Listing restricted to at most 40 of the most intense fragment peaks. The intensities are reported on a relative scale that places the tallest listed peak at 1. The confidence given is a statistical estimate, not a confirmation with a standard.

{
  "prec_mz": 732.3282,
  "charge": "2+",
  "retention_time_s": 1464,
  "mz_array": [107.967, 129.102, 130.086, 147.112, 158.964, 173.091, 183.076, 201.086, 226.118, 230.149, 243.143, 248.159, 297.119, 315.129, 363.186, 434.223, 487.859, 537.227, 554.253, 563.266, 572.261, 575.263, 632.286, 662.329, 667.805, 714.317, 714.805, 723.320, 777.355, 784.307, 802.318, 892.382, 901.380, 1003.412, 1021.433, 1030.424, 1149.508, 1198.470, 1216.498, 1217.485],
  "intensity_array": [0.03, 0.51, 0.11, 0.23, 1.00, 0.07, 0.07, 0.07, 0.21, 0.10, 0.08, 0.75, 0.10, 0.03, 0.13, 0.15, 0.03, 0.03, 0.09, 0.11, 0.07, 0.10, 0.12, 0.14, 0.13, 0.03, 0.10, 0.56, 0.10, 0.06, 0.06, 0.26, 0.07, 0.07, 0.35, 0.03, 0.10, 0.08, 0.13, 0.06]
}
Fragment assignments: 147.112 = y1, 248.159 = y2, 363.186 = y3, 434.223 = y4, 563.266 = y5, 662.329 = y6, 777.355 = y7, 892.382 = y8, 1021.433 = y9, 1149.508 = y10, 575.263 = y10 2+, 632.286 = y11 2+, 667.805 = y12 2+, 201.086 = b2, 315.129 = b3, 572.261 = b5, 802.318 = b7, 901.380 = b8, 1030.424 = b9, 1216.498 = b11, 129.102 = y1-H2O, 130.086 = y1-NH3, 230.149 = y2-H2O, 1003.412 = y9-H2O, 183.076 = b2-H2O, 297.119 = b3-H2O, 554.253 = b5-H2O, 784.307 = b7-H2O, 1198.470 = b11-H2O, 173.091 = a2, 723.320 = prec-H2O 2+, 243.143 = int NK
Ranked matches:
  EANKEDDVEADTK | 99%
Modifications: none | Formula: C58H94N16O28 | Calculated mass: 1462.6423 Da | Intensity explained: 77% | Bond coverage: 12 of 12 | Residues the ladder does not order: none

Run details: Biological source: Arabidopsis thaliana. Experimental condition: material: seedling nuclei; time: 10 days old; genotype: DEK3-GFP wild type; treatment: GFP immunoprecipitation; extract: anti-GFP pull-down of cross-linked nuclear extract. The enzyme used for digestion was trypsin. Recorded with HCD fragmentation (instrument: Q Exactive).